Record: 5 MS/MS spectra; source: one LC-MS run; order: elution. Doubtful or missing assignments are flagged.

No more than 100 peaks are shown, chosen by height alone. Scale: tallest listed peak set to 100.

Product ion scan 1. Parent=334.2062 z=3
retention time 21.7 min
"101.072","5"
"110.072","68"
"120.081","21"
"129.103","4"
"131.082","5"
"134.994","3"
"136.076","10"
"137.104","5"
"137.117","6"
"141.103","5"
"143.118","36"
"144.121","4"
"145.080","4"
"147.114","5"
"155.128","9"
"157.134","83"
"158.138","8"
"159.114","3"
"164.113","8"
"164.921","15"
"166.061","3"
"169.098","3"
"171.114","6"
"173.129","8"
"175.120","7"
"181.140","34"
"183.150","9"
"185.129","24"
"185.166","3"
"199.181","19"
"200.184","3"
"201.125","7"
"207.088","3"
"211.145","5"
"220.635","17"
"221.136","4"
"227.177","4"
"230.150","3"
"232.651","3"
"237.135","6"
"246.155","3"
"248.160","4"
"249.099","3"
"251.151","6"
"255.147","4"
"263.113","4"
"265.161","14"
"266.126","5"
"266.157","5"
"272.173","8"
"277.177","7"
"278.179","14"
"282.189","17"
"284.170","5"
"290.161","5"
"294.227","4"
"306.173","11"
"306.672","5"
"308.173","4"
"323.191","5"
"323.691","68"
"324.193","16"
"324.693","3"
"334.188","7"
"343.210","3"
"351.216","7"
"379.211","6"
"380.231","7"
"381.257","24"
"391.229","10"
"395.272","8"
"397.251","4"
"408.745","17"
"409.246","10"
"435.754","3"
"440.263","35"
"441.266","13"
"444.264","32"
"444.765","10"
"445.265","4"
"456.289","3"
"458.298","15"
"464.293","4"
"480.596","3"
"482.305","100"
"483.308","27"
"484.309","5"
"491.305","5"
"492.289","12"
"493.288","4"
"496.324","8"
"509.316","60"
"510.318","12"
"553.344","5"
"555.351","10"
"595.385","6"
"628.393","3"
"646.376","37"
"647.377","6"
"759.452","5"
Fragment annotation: y1 +R[Label:13C(6)] at 181.140, y2 +T at 282.189, y3 +V at 381.257, y4 +Q at 509.316, y5 +H at 646.376, y5++ at 323.691, y6++ +L at 380.231, y7++ +G at 408.745, y8++ +A at 444.264, b2 +LA at 185.129, y1-NH3 at 164.113, y2-NH3 at 265.161, y4-H2O at 491.305, y4-H2O++ at 246.155, y8-NH3++ at 435.754, a2 at 157.134, int(GL-CO) at 143.118, int(GL) at 171.114, int(VT-CO) at 173.129, int(VT) at 201.125, int(LH) at 251.151, int(HQ) at 266.126, int(GLH) at 308.173, int(LHQ) at 379.211, imm(Q) at 101.072, imm(H) at 110.072, int(GL-CO) M+1 at 144.121, a2 M+1 at 158.138, y5++ M+1 at 324.193, y5++ M+2 at 324.693, y7++ M+1 at 409.246, y8++ M+1 at 444.765, y8++ M+2 at 445.265, y4 M+1 at 510.318, y5 M+1 at 647.377
Candidate: LAGLHQVTR[Label:13C(6)] - near certain
Source protein: Ribonuclease P protein subunit p25 (RPP25, Q9BUL9)
Species: Homo sapiens

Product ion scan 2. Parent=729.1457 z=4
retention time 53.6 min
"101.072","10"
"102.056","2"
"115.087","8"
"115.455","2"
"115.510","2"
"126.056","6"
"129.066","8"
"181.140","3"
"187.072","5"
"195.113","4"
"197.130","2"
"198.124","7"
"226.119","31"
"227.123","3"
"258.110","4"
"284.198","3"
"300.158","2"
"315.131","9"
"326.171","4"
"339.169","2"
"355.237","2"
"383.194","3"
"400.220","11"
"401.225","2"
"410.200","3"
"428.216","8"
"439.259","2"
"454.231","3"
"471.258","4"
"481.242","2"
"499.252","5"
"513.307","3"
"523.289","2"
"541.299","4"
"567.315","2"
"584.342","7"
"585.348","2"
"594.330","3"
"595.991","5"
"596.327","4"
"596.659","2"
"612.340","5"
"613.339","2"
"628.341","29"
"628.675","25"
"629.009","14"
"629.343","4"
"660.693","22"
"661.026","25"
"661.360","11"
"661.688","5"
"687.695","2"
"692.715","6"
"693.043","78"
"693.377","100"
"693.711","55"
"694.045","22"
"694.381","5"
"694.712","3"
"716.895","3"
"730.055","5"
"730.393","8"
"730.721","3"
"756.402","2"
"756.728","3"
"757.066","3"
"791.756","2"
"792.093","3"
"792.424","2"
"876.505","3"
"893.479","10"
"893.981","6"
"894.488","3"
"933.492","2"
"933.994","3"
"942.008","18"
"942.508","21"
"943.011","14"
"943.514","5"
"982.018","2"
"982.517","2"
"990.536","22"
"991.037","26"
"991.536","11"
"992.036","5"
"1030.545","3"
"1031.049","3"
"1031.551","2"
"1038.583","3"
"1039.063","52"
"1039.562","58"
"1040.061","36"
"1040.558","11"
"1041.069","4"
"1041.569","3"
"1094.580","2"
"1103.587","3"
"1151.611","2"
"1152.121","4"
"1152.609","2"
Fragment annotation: y1 +R[Label:13C(6)] at 181.140, y10 at 876.505, y12++ +ER[Label:13C(6)] at 584.342, y14++ +HQ at 716.895, y17++ +PQQ at 893.479, y17+++ at 595.991, y18++ +P at 942.008, y18+++ at 628.341, y19++ +P at 990.536, y19+++ at 660.693, y20++ +P at 1039.063, y20+++ at 693.043, y22++ +PQ at 1151.611, y23+++ +A at 791.756, b2 +GA at 129.066, b3 +E at 258.110, b4 +G at 315.131, b5 +I at 428.216, b6 +L at 541.299, b7 +A at 612.340, y18-NH3++ at 933.492, y19-NH3++ at 982.018, y20-NH3++ at 1030.545, y21-NH3++ at 1094.580, b5-H2O at 410.200, b6-H2O at 523.289, b7-H2O at 594.330, a2 at 101.072, a5 at 400.220, a6 at 513.307, int(EG) at 187.072, int(PP) at 195.113, int(PQ-CO) at 198.124, int(PQ) at 226.119, int(GIL) at 284.198, int(EGI) at 300.158, int(GILA) at 355.237, imm(E) at 102.056, int(PQ) M+1 at 227.123, a5 M+1 at 401.225, y17+++ M+1 at 596.327, y17+++ M+2 at 596.659, b7 M+1 at 613.339, y18+++ M+1 at 628.675, y18+++ M+2 at 629.009, y18+++ M+3 at 629.343, y19+++ M+1 at 661.026, y19+++ M+2 at 661.360, y20+++ M+1 at 693.377, y20+++ M+2 at 693.711, y20+++ M+3 at 694.045, y23+++ M+1 at 792.093, y23+++ M+2 at 792.424, y17++ M+1 at 893.981, y17++ M+2 at 894.488, y18-NH3++ M+1 at 933.994, y18++ M+1 at 942.508, y18++ M+2 at 943.011, y18++ M+3 at 943.514, y19-NH3++ M+1 at 982.517, y19++ M+1 at 991.037, y19++ M+2 at 991.536, y19++ M+3 at 992.036, y20-NH3++ M+1 at 1031.049, y20-NH3++ M+2 at 1031.551, y20++ M+1 at 1039.562, y20++ M+2 at 1040.061, y20++ M+3 at 1040.558, y22++ M+1 at 1152.121
Candidate: GAEGILAPQPPPPQQHQER[Label:13C(6)]PGAAAIGSAR[Label:13C(6)] - near certain
Source protein: Ataxin-2-like protein (ATXN2L, Q8WWM7)
Species: Homo sapiens

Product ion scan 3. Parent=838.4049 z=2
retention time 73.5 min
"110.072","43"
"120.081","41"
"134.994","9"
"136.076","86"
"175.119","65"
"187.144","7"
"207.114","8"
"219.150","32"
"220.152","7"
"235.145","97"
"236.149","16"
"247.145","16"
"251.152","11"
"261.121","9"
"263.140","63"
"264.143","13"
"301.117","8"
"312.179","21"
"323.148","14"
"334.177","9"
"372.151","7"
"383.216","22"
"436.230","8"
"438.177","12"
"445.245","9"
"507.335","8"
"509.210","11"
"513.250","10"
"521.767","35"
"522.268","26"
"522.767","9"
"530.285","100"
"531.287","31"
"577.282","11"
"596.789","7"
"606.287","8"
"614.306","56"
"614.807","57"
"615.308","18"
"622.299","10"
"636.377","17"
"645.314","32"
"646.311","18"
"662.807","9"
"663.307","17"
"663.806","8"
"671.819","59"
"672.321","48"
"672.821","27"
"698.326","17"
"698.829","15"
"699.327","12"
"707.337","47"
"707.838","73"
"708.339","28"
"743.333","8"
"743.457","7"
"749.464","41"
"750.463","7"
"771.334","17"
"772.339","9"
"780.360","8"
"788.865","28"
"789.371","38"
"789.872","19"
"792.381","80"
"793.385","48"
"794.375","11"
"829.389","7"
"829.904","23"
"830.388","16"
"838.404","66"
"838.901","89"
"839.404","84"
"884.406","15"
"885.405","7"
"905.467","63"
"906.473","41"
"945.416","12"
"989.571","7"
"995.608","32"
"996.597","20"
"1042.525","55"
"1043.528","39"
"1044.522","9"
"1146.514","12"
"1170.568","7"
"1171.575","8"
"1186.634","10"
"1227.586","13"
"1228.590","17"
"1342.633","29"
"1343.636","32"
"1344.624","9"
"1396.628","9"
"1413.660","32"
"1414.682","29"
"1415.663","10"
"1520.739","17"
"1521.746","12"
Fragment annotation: y1 +R at 175.119, y2 +H at 312.179, y3 +A at 383.216, y4 +F at 530.285, y5 +D at 645.314, y6 +F at 792.381, y7 +L at 905.467, y8 +H at 1042.525, y8++ at 521.767, y10++ +GQ at 614.306, y11 +N[Deamidated] at 1342.633, y11++ at 671.819, y12 +A at 1413.660, y12++ at 707.337, y13++ +Y at 788.865, b2 +VY at 263.140, b3 +A at 334.177, b10 at 1146.514, y9-NH3++ at 577.282, y11-NH3++ at 663.307, y12-H2O++ at 698.326, y13-NH3++ at 780.360, a2 at 235.145, prec++ at 838.404, int(HL) at 251.152, int(N[Deamidated]GQ) at 301.117, int(GQH) at 323.148, int(AN[Deamidated]GQ) at 372.151, int(GQHL) at 436.230, int(N[Deamidated]GQH) at 438.177, int(HLFD) at 513.250, imm(H) at 110.072, imm(F) at 120.081, imm(Y) at 136.076, a2 M+1 at 236.149, b2 M+1 at 264.143, y8++ M+1 at 522.268, y8++ M+2 at 522.767, y4 M+1 at 531.287, y10++ M+1 at 614.807, y10++ M+2 at 615.308, y11-NH3++ M+1 at 663.806, y11++ M+1 at 672.321, y11++ M+2 at 672.821, y12-H2O++ M+1 at 698.829, y12-H2O++ M+2 at 699.327, y12++ M+1 at 707.838, y12++ M+2 at 708.339, y13++ M+1 at 789.371, y13++ M+2 at 789.872, y6 M+1 at 793.385, prec++ M+1 at 838.901, prec++ M+2 at 839.404, y7 M+1 at 906.473, y8 M+1 at 1043.528, y8 M+2 at 1044.522, y11 M+1 at 1343.636
Candidate: VYAN[Deamidated]GQHLFDFAHR - likely; alternatively VYANGQ[Deamidated]HLFDFAHR - long shot
These differ only in where the modification sits.
Source protein: Galectin-4 (LGALS4, P56470)
Species: Homo sapiens

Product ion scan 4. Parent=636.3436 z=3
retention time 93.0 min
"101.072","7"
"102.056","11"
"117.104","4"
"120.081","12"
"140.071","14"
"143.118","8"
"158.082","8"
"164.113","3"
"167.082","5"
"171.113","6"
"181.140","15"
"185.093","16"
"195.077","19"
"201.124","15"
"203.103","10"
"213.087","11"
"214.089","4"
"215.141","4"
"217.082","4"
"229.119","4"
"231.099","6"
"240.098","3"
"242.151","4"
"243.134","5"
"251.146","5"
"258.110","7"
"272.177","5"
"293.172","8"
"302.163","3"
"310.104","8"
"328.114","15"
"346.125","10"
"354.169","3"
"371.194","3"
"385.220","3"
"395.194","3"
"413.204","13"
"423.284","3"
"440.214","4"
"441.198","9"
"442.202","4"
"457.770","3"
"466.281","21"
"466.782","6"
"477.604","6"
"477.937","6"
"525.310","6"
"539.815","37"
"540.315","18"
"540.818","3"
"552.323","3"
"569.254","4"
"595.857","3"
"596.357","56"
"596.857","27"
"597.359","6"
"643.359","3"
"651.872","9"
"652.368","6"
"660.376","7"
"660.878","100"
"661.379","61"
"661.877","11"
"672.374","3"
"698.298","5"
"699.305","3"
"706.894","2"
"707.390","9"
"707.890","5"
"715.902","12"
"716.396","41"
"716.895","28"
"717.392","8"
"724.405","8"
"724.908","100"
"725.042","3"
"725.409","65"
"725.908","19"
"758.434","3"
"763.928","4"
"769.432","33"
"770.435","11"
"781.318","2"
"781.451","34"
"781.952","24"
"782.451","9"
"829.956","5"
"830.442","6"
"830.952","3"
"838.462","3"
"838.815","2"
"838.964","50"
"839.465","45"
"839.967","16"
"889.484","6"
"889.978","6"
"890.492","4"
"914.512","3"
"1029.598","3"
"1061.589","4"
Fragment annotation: y1 +R[Label:13C(6)] at 181.140, y5 at 525.310, y6 +F at 672.374, y7 +P at 769.432, y7++ at 385.220, y8++ +R[Label:13C(6)] at 466.281, y9++ +F at 539.815, y10++ +L at 596.357, y11++ +E at 660.878, y12++ +Q at 724.908, y13++ +L at 781.451, y14++ +D at 838.964, y15++ +T at 889.484, b2 +ET at 231.099, b3 +D at 346.125, y1-NH3 at 164.113, y2-NH3 at 251.146, y8-NH3++ at 457.770, y9-NH3 at 1061.589, y11-H2O++ at 651.872, y12-H2O++ at 715.902, y12-NH3++ at 716.396, y14-H2O++ at 829.956, b2-H2O at 213.087, b3-H2O at 328.114, b4-H2O at 441.198, b5-H2O at 569.254, b6-H2O at 698.298, a1 at 102.056, a2 at 203.103, int(SI) at 201.124, int(EL-CO) at 215.141, int(TD) at 217.082, int(DL) at 229.119, int(QE-H2O) at 240.098, int(LQ) at 242.151, int(EL) at 243.134, int(QE) at 258.110, int(LQE) at 371.194, int(LFR[Label:13C(6)]) at 423.284, int(ELFR[Label:13C(6)]) at 552.323, imm(Q) at 101.072, imm(F) at 120.081, b2-H2O M+1 at 214.089, b4-H2O M+1 at 442.202, y8++ M+1 at 466.782, y9++ M+1 at 540.315, y9++ M+2 at 540.818, y10++ M+1 at 596.857, y10++ M+2 at 597.359, y11-H2O++ M+1 at 652.368, y11++ M+1 at 661.379, y11++ M+2 at 661.877, b6-H2O M+1 at 699.305, y12-NH3++ M+1 at 716.895, y12-NH3++ M+2 at 717.392, y12++ M+1 at 725.409, y12++ M+2 at 725.908, y7 M+1 at 770.435, y13++ M+1 at 781.952, y13++ M+2 at 782.451, y14++ M+1 at 839.465, y14++ M+2 at 839.967
Candidate: ETDLQELFR[Label:13C(6)]PFGSISR[Label:13C(6)] - near certain
Source protein: Eukaryotic translation initiation factor 3 subunit G (EIF3G, O75821)
Species: Homo sapiens

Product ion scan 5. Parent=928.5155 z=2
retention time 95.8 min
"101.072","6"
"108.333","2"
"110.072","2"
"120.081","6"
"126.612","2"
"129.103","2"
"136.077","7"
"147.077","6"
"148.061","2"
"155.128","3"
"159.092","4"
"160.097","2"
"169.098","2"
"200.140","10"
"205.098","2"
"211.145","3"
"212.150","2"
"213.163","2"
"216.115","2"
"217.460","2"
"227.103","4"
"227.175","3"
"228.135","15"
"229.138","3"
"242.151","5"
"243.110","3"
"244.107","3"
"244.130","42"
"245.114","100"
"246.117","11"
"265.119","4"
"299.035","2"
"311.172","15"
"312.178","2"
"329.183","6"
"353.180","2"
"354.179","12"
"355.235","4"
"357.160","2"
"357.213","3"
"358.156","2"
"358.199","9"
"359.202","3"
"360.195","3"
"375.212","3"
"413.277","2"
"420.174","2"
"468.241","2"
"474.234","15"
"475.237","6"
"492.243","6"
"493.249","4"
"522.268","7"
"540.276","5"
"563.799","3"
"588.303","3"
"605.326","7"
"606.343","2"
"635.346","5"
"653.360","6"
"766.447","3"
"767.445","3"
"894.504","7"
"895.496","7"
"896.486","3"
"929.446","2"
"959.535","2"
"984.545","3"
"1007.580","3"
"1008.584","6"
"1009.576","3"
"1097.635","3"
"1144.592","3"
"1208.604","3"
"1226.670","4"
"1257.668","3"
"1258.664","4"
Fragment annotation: y1 +Q[Deamidated] at 148.061, y2 +P at 245.114, y3 +L at 358.199, b2 +NI at 228.135, b3 +T at 329.183, b4 +Y at 492.243, b5 +L at 605.326, b11 at 1144.592, b12 +L at 1257.668, y2-H2O at 227.103, y9-H2O at 1008.584, b3-H2O at 311.172, b4-H2O at 474.234, b5-NH3 at 588.303, a2 at 200.140, int(PA) at 169.098, int(LP) at 211.145, int(VL) at 213.163, int(LL) at 227.175, int(LQ) at 242.151, int(TY) at 265.119, int(PAGQ) at 354.179, int(LLQ) at 355.235, int(SVLL) at 413.277, int(PAGQSV) at 540.276, imm(Q) at 101.072, imm(Y) at 136.077, b2 M+1 at 229.138, y2 M+1 at 246.117, b3-H2O M+1 at 312.178, y3 M+1 at 359.202, b4-H2O M+1 at 475.237, b4 M+1 at 493.249, b12 M+1 at 1258.664
Candidate: NITYLPAGQSVLLQLPQ[Deamidated] - very likely
Source protein: Prohibitin 1 (PHB1, P35232)
Species: Homo sapiens

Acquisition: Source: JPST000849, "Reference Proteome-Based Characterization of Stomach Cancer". Sample organism: Homo sapiens. Recorded for this sample: strain: SNU-16; material: cells; health: stomach cancer; fraction: fraction 6. enzyme=trypsin. Fragment spectra were generated by HCD and measured on Q Exactive.